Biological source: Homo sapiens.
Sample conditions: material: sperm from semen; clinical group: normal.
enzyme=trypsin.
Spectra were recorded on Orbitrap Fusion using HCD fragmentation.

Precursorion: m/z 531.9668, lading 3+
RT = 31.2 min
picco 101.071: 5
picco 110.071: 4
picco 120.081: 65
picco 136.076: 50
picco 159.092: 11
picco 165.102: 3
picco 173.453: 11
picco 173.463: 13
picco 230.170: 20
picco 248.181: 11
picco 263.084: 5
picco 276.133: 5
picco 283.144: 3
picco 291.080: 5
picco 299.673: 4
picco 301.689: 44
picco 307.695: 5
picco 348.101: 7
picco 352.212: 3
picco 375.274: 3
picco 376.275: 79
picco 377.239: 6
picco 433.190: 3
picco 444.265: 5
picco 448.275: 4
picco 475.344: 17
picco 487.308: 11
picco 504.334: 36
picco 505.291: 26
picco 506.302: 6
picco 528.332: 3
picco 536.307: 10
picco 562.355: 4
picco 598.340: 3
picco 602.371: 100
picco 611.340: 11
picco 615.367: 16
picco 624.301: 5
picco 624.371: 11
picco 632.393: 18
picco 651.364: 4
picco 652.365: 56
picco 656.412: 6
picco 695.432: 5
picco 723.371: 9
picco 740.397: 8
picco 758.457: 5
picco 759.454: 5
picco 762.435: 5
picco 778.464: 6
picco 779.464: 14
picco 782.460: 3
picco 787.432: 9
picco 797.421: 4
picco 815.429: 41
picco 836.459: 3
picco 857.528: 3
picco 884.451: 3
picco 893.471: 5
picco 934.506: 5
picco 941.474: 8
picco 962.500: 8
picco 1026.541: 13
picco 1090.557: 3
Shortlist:
- [+229.1629]-FQFYFQQK[+229.1629] [very strong]
Error: +1.8 ppm
Share of listed intensity explained: 53%
Protein: Choline/ethanolamine kinase (CHKB, Q9Y259)
Observed mass: 1592.879 Da
Peak identities:
- 101.07: Q immonium
- 120.08: F immonium
- 136.08: Y immonium
- 230.17: intact tag
- 276.13: int(QF)
- 376.28: y1
- 377.24: b1
- 487.31: y2-NH3
- 504.33: y2
- 615.37: y3-NH3
- 624.37: a3
- 632.39: y3
- 652.37: b3
- 762.44: y4-NH3
- 779.46: y4
- 787.43: a4
- 797.42: b4-H2O
- 815.43: b4
- 934.51: a5
- 962.50: b5
- 1090.56: b6